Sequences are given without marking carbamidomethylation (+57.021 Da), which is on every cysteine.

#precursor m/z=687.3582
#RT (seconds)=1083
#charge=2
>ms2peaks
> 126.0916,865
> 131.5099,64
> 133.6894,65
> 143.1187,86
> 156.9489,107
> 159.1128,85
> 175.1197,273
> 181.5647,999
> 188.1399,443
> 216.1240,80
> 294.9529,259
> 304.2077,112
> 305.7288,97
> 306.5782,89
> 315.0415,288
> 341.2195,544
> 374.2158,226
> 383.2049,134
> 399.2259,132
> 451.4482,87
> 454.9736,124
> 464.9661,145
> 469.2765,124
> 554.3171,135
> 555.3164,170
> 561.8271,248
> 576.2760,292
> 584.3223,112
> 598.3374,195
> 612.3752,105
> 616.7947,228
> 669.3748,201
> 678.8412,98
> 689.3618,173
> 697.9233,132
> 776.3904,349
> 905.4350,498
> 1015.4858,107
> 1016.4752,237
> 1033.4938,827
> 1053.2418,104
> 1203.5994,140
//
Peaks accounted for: 175.12 -> y1 +R, 374.22 -> y3 +AQ, 576.28 -> y5 +SD, 689.36 -> y6 +I, 776.39 -> y7 +S, 905.44 -> y8 +E, 1033.49 -> y9 +Q, 1203.60 -> y10 +K[Acetyl], 341.22 -> b2 +K[Acetyl]K[Acetyl], 469.28 -> b3 +Q, 1015.49 -> y9-H2O, 1016.48 -> y9-NH3, 143.12 -> a1, 678.84 -> parent-NH3++, 126.09 -> immonium K(ac)-NH3
Candidates, best first:
* K[Acetyl]K[Acetyl]QESISDAQR - high, 90%
PTMs: acetylation on K1 and acetylation on K2 | Calculated monoisotopic mass: 1372.6947 Da | Precursor error: +5.2 ppm | Bonds covered: 8 of 10 | Protein match: Protein BCK2 (BCK2, P33306) | Neutral mass: 1372.702 Da

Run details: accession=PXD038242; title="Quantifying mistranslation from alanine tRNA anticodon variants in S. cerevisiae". Derived from Saccharomyces cerevisiae. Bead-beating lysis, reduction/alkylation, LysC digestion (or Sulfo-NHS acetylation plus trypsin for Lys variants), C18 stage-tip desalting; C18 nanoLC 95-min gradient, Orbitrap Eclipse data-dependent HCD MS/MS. Enzyme: trypsin. Instrument: Orbitrap Eclipse (fragmentation by HCD).